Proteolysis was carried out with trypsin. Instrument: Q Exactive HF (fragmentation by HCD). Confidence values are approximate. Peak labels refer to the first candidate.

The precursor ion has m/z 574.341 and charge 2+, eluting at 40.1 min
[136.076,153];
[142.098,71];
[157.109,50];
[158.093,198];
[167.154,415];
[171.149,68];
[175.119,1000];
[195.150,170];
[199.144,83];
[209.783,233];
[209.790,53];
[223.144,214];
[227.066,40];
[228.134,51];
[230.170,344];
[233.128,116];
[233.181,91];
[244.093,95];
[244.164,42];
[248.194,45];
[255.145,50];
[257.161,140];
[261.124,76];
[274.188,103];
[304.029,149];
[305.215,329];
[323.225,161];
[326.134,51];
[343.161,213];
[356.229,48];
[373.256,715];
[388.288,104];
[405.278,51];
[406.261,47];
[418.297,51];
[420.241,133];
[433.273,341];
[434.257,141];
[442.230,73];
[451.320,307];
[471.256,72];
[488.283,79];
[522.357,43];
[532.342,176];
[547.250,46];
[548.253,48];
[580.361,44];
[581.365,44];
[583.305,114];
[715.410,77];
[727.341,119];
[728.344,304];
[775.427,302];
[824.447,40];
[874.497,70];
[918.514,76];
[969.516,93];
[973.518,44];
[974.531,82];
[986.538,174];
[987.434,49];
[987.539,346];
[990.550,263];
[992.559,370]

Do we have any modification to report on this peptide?
Yes, it has a TMTpro tag on the N-terminus.

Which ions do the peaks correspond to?
157.109 = y1-H2O; 158.093 = y1-NH3; 175.119 = y1; 257.161 = y2-NH3; 274.188 = y2; 305.215 = whole tag; 343.161 = VQD internal; 356.229 = y3-NH3; 373.256 = y3; 405.278 = a1; 433.273 = b1; 442.230 = VQDV internal; 471.256 = y4-NH3; 488.283 = y4; 532.342 = b2; 715.410 = y6; 775.427 = b4; 874.497 = b5

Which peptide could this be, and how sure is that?
#1 (tmtpro)-QVQDVVR	99%

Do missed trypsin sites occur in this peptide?
Missed cleavages: none.

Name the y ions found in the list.
y1, y2, y3, y4 and y6.

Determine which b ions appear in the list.
b1, b2, b4 and b5.